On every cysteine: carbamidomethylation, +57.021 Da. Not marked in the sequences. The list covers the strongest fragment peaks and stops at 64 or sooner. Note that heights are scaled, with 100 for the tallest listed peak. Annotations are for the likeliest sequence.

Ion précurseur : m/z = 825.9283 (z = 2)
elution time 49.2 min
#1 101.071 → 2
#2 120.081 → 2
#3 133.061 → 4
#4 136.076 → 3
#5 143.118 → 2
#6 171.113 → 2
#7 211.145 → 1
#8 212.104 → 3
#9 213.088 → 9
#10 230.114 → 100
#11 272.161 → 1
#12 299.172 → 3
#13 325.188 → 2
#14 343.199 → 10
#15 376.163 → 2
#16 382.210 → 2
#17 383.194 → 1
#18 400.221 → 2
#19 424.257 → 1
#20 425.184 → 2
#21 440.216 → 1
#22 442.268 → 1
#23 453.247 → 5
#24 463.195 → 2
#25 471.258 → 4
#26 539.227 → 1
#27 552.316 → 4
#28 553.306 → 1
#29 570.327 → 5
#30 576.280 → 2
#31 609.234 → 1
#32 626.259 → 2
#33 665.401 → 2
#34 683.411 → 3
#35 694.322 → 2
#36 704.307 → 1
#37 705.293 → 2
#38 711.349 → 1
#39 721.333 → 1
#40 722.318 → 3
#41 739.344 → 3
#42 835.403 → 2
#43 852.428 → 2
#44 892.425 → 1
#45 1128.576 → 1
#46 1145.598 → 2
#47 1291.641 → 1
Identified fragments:
y1 +N: 133.061
y2 +P: 230.114
y3 +L: 343.199
b2 +GL: 171.113
b3 +Q: 299.172
b4 +T: 400.221
b5 +A: 471.258
b6 +V: 570.327
b7 +L: 683.411
b11: 1145.598
y2-H2O: 212.104
y2-NH3: 213.088
y3-H2O: 325.188
b4-H2O: 382.210
b4-NH3: 383.194
b5-H2O: 453.247
b6-H2O: 552.316
b6-NH3: 553.306
b7-H2O: 665.401
b11-NH3: 1128.576
b12-NH3: 1291.641
a2: 143.118
int. LP: 211.145
int. TAV: 272.161
int. NNF: 376.163
int. NFY: 425.184
int. SNNF: 463.195
int. NNFY: 539.227
immonium Q: 101.071
immonium F: 120.081
immonium Y: 136.076
Sequence: GLQTAVLSNNFYLPN
Chance of being right: 99%
Calculated monoisotopic mass: 1649.8413 Da; Bonds covered: 10 of 14; Order not fixed by the main ion series: G1-L2, S8-F11

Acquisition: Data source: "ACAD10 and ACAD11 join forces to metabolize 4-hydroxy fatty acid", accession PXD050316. The sample was prepared from Homo sapiens. The study examines how ACAD10 and ACAD11 metabolize 4-hydroxy fatty acids and how ACAD10 is internally cleaved during maturation. This dataset contains proteomic analysis of HA-tagged ACAD10 pulled down from HepG2 cells, used to map the internal cleavage site of ACAD10 by searching with trypsin or GluC (semi-specific) digestion settings. HA/SBP-tagged ACAD10 affinity-purified from HepG2 lysate with anti-HA or streptavidin beads; S-Trap digestion with trypsin/LysC; nano-LC reversed-phase C18 gradient; Orbitrap Fusion Lumos DDA with HCD, Orbitrap MS1/MS2; Proteome Discoverer Sequest search. Conditions of this sample: material: cell lysate affinity pull-down; extract: anti-HA pull-down. Protein digestion was performed with trypsin. Run on Orbitrap Fusion Lumos, fragmented with HCD.